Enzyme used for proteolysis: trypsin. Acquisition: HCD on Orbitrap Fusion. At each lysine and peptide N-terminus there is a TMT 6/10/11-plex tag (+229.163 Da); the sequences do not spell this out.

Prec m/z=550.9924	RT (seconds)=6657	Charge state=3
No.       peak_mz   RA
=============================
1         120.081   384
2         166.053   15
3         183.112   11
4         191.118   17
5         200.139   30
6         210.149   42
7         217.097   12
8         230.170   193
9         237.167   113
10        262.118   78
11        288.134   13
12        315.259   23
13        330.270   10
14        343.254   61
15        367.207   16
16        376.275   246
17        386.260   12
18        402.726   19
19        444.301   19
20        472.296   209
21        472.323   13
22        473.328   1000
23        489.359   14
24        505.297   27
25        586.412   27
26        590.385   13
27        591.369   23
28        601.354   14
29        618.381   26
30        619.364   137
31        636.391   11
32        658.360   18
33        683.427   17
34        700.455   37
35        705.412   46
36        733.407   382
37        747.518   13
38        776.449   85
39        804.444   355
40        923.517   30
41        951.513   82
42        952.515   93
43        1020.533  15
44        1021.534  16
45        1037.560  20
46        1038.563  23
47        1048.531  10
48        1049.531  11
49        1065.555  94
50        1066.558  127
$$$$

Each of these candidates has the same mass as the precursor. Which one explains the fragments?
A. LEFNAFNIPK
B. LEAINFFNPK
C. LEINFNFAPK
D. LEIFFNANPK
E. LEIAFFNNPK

Choice A (LEFNAFNIPK). Counting the matched b and y ions gives 12 for A, 5 for B, 5 for C, 5 for D and 5 for E.

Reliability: very strong
Explained peaks: y2 = 473.33; imm. F = 120.08; b4 = 733.41; b5 = 804.44; y1 = 376.28; b2 = 472.30; intact tag = 230.17; b3 = 619.36; y2++ = 237.17; b7 = 1065.56; b6 isotope = 952.52; a5 = 776.45; b6 = 951.51; int. FN = 262.12; b1 = 343.25; a4 = 705.41; y4 = 700.46; a6 = 923.52; y3 = 586.41; a1 = 315.26; a7 isotope = 1038.56; a3 = 591.37; a7 = 1037.56; a2 = 444.30; y4-NH3 = 683.43; b3-H2O = 601.35; b7-NH3 isotope = 1049.53; b7-NH3 = 1048.53